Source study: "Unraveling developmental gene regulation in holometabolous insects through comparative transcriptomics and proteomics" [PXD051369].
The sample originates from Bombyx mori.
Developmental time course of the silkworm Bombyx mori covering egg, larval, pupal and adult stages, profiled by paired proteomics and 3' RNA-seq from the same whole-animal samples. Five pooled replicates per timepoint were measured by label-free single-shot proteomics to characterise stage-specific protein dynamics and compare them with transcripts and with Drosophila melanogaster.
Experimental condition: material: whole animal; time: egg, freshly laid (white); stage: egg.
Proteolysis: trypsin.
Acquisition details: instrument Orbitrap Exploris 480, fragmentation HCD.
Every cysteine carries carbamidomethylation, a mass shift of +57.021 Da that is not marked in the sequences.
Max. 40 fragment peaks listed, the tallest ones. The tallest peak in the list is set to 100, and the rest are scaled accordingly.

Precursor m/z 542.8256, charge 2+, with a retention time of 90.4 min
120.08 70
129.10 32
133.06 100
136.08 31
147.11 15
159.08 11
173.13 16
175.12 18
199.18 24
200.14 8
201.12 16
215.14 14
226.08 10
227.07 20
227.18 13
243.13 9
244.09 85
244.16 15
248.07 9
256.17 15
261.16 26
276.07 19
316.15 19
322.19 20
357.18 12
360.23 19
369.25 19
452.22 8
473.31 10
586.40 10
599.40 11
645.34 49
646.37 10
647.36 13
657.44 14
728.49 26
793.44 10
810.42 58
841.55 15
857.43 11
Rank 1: DQLAALLVNK (0.99)
Explained intensity: 33% | Bonds covered: 8 of 9 | Neutral mass: 1083.637 Da
Fragment assignments: y1 147.11, y2 261.16, y3 360.23, y4 473.31, y5 586.40, y6 657.44, y8 841.55, b2 244.09, b3 357.18, y1-H2O 129.10, b2-H2O 226.08, b2-NH3 227.07, int LAA 256.17, int LAAL 369.25